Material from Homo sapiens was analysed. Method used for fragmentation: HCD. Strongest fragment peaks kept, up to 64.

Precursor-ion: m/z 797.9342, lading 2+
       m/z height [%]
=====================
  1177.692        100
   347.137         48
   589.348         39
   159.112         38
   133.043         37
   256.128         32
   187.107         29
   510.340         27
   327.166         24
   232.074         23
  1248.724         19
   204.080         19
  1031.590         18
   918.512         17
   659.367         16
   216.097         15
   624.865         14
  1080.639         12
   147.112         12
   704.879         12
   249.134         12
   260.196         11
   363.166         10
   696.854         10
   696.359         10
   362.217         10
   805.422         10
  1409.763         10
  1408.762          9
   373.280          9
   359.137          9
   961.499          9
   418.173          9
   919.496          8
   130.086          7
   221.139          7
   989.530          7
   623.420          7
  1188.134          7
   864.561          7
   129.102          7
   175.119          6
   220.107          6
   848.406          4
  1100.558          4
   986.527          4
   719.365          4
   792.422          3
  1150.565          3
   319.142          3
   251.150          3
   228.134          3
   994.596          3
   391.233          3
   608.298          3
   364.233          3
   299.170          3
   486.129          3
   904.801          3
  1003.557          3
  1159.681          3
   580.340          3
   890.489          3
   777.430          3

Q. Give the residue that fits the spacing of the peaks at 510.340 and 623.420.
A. The match is leucine or isoleucine (L/I): gap 113.080, residue mass 113.084.

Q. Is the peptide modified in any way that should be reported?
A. Yes, namely carbamidomethylation on C3.

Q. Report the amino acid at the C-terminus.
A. That is lysine (K).

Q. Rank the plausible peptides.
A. SVC(cam)APSEQLLHLIK, 99%

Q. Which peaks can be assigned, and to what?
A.
1177.692,y10
347.137,b3
589.348,y10^2
159.112,a2
133.043,imm. C(cam)
256.128,int APS
187.107,b2
510.340,y4
232.074,int C(cam)A
1248.724,y11
204.080,int C(cam)A-CO
624.865,y11^2
1080.639,y9
147.112,y1
704.879,y12^2
260.196,y2
1409.763,y12+i
1408.762,y12
373.280,y3
418.173,b4
130.086,y1-NH3
623.420,y5
864.561,y7
129.102,y1-H2O
319.142,a3
251.150,int LH
364.233,int LLH
1159.681,y10-H2O
580.340,y10-H2O^2

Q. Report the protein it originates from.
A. Cleavage stimulation factor subunit 1 (CSTF1, Q05048), residues 42 to 55.